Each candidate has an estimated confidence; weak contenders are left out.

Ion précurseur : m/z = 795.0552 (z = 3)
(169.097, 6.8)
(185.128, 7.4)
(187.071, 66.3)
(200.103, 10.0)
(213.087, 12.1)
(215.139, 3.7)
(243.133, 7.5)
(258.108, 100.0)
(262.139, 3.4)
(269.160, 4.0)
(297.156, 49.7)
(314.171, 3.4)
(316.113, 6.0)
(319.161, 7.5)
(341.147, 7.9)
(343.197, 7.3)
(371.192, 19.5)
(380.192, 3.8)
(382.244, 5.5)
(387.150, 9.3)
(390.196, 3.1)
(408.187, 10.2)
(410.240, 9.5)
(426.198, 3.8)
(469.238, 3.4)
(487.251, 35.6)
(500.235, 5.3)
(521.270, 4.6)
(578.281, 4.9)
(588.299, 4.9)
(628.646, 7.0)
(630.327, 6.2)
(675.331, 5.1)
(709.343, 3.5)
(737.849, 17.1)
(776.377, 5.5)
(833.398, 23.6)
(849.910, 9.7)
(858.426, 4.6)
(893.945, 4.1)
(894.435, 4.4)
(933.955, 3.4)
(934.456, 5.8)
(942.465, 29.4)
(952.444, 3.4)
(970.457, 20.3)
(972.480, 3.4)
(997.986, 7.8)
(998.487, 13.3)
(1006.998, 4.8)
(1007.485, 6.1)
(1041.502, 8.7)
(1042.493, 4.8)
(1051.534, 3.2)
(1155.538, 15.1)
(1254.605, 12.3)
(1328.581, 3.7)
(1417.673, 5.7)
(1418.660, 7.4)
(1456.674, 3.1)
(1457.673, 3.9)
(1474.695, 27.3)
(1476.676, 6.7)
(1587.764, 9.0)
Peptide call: DAAIEPAQIGYVNAHGTSTPAGDK (very strong)
Calculated mass: 2382.1452 Da
Precursor mass error: -0.6 ppm
Share of listed intensity explained: 85%
Precursor neutral mass: 2382.144 Da
Identified fragments: 169.10 int PA, 185.13 int AI, 187.07 b2, 200.10 int AQ, 215.14 int IE-CO, 243.13 int IE, 258.11 b3, 262.14 y2, 297.16 int PAQ, 314.17 int AIE, 319.16 y3, 341.15 int PAGD, 343.20 a4, 371.19 b4, 390.20 y4, 410.24 int PAQI, 426.20 int EPAQ, 469.24 y5-H2O, 487.25 y5, 500.24 b5, 588.30 y6, 630.33 int PAQIGY, 675.33 y7, 709.34 y14++, 737.85 y15++, 776.38 y8, 833.40 y9, 849.91 y17-NH3++, 858.43 y17++, 893.95 y18++, 933.96 y19-NH3++, 934.46 y19-NH3++ isotope, 942.47 y19++, 952.44 y10-H2O, 970.46 y10, 997.99 y20-H2O++, 998.49 y20-H2O++ isotope, 1041.50 y11, 1155.54 y12, 1254.61 y13, 1417.67 y14, 1456.67 y15-H2O, 1457.67 y15-NH3, 1474.70 y15, 1587.76 y16

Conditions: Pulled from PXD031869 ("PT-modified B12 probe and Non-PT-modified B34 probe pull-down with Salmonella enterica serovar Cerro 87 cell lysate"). Organism: Salmonella enterica subsp. enterica serovar Cerro. Streptavidin bead pull-down with biotinylated DNA probes, SDS-PAGE, in-gel trypsin digestion, Strata X desalting, nano-LC C18 (44 min gradient), Q Exactive HCD MS/MS, Mascot search. Conditions of this sample: strain: Cerro 87; material: cell lysate pull-down; medium: LB; treatment: PT-modified DNA probe B12 pull-down. Enzyme used for proteolysis: trypsin. The measurements were made on Q Exactive.